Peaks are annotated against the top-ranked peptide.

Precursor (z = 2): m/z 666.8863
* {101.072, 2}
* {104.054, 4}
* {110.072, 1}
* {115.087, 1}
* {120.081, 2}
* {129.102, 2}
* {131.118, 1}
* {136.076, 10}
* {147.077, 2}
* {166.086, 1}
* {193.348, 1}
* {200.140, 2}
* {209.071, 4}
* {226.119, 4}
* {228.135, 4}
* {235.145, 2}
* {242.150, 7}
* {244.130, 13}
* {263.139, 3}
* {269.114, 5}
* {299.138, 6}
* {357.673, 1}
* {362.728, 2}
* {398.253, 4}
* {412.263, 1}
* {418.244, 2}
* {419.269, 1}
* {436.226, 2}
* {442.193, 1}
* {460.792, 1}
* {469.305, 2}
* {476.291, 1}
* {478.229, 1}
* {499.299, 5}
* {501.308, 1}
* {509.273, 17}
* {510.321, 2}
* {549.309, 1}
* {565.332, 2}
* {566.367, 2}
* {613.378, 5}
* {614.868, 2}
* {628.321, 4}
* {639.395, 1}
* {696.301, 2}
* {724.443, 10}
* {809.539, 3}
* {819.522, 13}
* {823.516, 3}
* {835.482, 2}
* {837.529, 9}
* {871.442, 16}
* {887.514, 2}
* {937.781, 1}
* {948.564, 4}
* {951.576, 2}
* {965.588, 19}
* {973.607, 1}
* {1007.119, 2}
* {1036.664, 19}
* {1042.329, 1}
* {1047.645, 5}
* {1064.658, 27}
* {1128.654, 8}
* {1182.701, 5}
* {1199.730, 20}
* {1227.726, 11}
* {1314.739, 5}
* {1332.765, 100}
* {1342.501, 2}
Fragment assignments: y2 (269.114), b2 (242.150), b3 (398.253), b4 (499.299), b6 (724.443), b6^2+ (362.728), b7 (837.529), b7^2+ (419.269), b8 (965.588), b9 (1064.658), b10 (1227.726), y4-18 (478.229), b7-18 (819.522), b8-17 (948.564), a7 (809.539), a9 (1036.664), a10 (1199.730), precursor (1332.765), int(PKIQV) (566.367), imm. Q (101.072), imm. Y (136.076)
Proposed sequence: IQRTPKIQVYS
How sure: confident, 99%
Modifications: none
Chemical formula: C60H101N17O17
Precursor mass error: +1.4 ppm
Cleavages seen: 8 of 10
From protein: Beta-2-microglobulin (B2M, P61769)
Protein's organism: Homo sapiens
Observed mass: 1331.758 Da
Order not fixed by the main ion series: I1-Q2, P5-K6

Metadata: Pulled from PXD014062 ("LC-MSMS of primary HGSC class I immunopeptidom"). Derived from Homo sapiens. Conditions of this sample: material: ovarian tumor tissue; clinical group: high-grade serous ovarian carcinoma; extract: MHC class I immunoprecipitated peptides (W6/32). Which protease was used? None; the peptides were measured undigested. The mass spectrometer used for acquisition was Q Exactive HF.